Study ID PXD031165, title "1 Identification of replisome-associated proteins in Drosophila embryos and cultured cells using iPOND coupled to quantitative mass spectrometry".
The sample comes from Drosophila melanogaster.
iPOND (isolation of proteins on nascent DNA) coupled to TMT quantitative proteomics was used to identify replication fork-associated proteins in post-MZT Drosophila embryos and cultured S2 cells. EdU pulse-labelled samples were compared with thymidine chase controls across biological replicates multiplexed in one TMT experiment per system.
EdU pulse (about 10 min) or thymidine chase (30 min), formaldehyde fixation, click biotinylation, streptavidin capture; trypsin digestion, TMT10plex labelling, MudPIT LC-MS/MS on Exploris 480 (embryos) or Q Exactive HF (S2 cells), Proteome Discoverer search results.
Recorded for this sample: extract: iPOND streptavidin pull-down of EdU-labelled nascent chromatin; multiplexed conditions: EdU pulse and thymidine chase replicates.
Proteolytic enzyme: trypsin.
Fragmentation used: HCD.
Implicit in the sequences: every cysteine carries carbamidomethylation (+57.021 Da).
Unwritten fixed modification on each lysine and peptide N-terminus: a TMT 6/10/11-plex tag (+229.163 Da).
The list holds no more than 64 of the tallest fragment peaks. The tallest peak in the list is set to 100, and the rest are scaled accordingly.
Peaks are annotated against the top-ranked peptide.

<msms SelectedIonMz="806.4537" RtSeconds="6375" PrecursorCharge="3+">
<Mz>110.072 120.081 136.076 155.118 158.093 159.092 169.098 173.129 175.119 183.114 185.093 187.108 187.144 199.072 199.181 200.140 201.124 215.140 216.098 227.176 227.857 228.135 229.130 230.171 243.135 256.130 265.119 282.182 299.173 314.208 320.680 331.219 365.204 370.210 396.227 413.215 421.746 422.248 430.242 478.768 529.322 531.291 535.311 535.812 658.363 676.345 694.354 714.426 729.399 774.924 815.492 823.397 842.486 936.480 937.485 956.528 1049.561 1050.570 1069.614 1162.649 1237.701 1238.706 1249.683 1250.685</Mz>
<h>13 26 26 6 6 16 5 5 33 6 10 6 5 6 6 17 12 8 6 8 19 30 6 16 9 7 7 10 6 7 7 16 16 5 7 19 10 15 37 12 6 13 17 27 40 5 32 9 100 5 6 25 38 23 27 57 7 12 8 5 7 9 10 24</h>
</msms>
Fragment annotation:
175.119  y1
430.242  y4
531.291  y5
694.354  y6
823.397  y7
936.480  y8
1049.561  y9
1162.649  y10
1249.683  y11
331.219  b1
529.322  b3
658.363  b4
729.399  b5
842.486  b6
956.528  b7
1069.614  b8
158.093  y1-NH3
229.130  y2-NH3
413.215  y4-NH3
676.345  y6-H2O
1237.701  b10-H2O
169.098  int. VS-H2O
173.129  int. SL-CO
183.114  int. SL-H2O
185.093  int. PS
187.108  int. VS
199.181  int. LL-CO
200.140  int. IN-CO
201.124  int. SL
215.140  int. LE-CO
227.176  int. LL
228.135  int. IN
243.135  int. LE
256.130  int. PSA
265.119  int. YT
299.173  int. AIN
314.208  int. SLL
136.076  Imm-Y
230.171  tag ion
1238.706  b10-H2O isotope
Proposed peptides:
1. TPTEAINLVSLLLEYTPSAR, 99%
Formula: C106[13C]4H182N25[15N]O34 | Monoisotopic mass: 2416.3416 Da | Precursor error: -1.0 ppm | Bond coverage: 16 of 19 | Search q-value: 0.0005 | Measured neutral mass: 2416.339 Da